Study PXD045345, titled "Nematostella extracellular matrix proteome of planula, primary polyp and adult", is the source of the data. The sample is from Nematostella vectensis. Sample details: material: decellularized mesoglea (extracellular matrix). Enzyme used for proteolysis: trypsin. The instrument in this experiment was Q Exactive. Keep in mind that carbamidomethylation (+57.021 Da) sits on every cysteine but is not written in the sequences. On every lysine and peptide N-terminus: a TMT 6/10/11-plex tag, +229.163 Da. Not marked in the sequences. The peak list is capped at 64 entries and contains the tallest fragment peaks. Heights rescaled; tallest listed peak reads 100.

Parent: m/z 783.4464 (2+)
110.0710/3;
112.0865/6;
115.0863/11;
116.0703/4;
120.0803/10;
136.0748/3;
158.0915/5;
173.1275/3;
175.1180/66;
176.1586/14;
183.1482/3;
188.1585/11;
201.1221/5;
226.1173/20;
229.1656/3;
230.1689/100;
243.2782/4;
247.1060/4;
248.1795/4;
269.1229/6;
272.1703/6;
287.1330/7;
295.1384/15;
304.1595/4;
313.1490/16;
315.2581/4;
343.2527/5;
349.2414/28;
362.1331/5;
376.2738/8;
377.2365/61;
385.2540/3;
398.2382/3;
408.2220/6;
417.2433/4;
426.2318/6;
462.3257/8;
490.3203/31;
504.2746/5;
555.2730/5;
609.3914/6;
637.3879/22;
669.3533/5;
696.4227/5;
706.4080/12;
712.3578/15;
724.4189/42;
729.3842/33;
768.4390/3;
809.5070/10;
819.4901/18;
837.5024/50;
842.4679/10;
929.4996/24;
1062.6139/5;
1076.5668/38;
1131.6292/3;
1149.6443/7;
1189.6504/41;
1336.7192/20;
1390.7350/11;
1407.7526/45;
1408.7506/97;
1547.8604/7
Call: FLFSLPQSIER
Confidence: almost certain, 99%
Modified residues: only the fixed ones | Elemental formula: C71[13C]4H117N16[15N]O19 | Share of listed intensity explained: 72% | Cleavages seen: 9 of 10 | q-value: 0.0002 | Protein's organism: Nematostella vectensis | Observed mass: 1564.878 Da | Residues the ladder does not order: P6-Q7
Peak identities: 230.1689 is intact tag, 175.1180 is y1, 377.2365 is b1, 837.5024 is b5, 724.4189 is b4, 1189.6504 is y10, 1076.5668 is y9, 729.3842 is y6, 490.3203 is b2, 349.2414 is a1, 929.4996 is y8, 637.3879 is b3, 226.1173 is int(PQ), 819.4901 is b5-H2O, 313.1490 is int(PQS), 712.3578 is y6-NH3, 295.1384 is int(PQS-H2O), 706.4080 is b4-H2O, 842.4679 is y7, 809.5070 is a5, 120.0803 is immonium F, 462.3257 is a2, 287.1330 is y2-NH3, 1149.6443 is b8, 112.0865 is immonium R-NH3, 609.3914 is a3, 426.2318 is int(SLPQ), 158.0915 is y1-NH3, 555.2730 is int(PQSIE), 1062.6139 is b7, 201.1221 is int(SL), 504.2746 is y4, 696.4227 is a4, 304.1595 is y2, 417.2433 is y3, 1131.6292 is b8-H2O, 173.1275 is int(SL-CO)